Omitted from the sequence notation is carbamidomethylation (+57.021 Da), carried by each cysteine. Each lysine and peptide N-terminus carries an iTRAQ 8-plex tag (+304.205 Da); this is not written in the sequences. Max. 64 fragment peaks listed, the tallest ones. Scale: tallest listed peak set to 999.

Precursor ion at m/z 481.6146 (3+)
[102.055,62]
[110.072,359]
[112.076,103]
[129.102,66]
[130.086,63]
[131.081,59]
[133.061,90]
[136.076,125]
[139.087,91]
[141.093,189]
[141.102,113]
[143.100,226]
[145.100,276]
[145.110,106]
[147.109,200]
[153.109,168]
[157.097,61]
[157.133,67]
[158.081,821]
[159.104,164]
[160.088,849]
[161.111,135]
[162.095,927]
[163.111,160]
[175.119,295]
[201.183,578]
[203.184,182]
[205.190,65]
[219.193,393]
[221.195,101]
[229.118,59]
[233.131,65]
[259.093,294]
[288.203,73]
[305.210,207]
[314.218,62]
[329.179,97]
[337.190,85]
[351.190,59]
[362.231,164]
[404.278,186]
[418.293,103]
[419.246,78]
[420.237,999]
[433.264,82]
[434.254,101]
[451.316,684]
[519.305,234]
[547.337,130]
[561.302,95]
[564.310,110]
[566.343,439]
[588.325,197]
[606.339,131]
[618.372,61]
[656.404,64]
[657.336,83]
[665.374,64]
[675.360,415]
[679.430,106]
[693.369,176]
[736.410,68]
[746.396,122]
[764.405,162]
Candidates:
1. DVSSALDK | 0.99
PTMs: only the fixed ones; Molecular formula: C48[13C]14H107N15[15N]2O21; Mass error: -1.3 ppm; Intensity explained: 31%; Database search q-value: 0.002; From protein: Apolipoprotein C-I (APOC1, P02654); Location: 29-36; Protein's organism: Homo sapiens
Interpreted peaks:
[102.055,62] "?"
[110.072,359] "?"
[112.076,103] "?"
[129.102,66] "?"
[130.086,63] "?"
[131.081,59] "?"
[133.061,90] "?"
[136.076,125] "?"
[139.087,91] "?"
[141.093,189] "?"
[141.102,113] "?"
[143.100,226] "?"
[145.100,276] "?"
[145.110,106] "?"
[147.109,200] "?"
[153.109,168] "?"
[157.097,61] "?"
[157.133,67] "?"
[158.081,821] "?"
[159.104,164] "?"
[160.088,849] "?"
[161.111,135] "?"
[162.095,927] "?"
[163.111,160] "?"
[175.119,295] "?"
[201.183,578] "?"
[203.184,182] "?"
[205.190,65] "?"
[219.193,393] "?"
[221.195,101] "?"
[229.118,59] "?"
[233.131,65] "?"
[259.093,294] "?"
[288.203,73] "?"
[305.210,207] "cleaved tag"
[314.218,62] "?"
[329.179,97] "?"
[337.190,85] "?"
[351.190,59] "?"
[362.231,164] "?"
[404.278,186] "?"
[418.293,103] "?"
[419.246,78] "y5++"
[420.237,999] "b1"
[433.264,82] "?"
[434.254,101] "?"
[451.316,684] "y1"
[519.305,234] "b2"
[547.337,130] "?"
[561.302,95] "?"
[564.310,110] "?"
[566.343,439] "y2"
[588.325,197] "b3-H2O"
[606.339,131] "b3"
[618.372,61] "?"
[656.404,64] "?"
[657.336,83] "?"
[665.374,64] "a4"
[675.360,415] "b4-H2O"
[679.430,106] "y3"
[693.369,176] "b4"
[736.410,68] "a5"
[746.396,122] "b5-H2O"
[764.405,162] "b5"

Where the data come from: Biological source: Homo sapiens. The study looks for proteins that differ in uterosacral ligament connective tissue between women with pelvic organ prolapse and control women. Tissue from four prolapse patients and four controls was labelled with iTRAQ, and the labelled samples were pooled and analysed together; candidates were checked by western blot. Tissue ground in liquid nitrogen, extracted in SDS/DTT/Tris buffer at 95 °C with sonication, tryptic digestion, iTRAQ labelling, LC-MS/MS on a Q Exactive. Sample details: material: uterosacral ligament connective tissue. Digestion: trypsin. Mass spectrometer used: Q Exactive.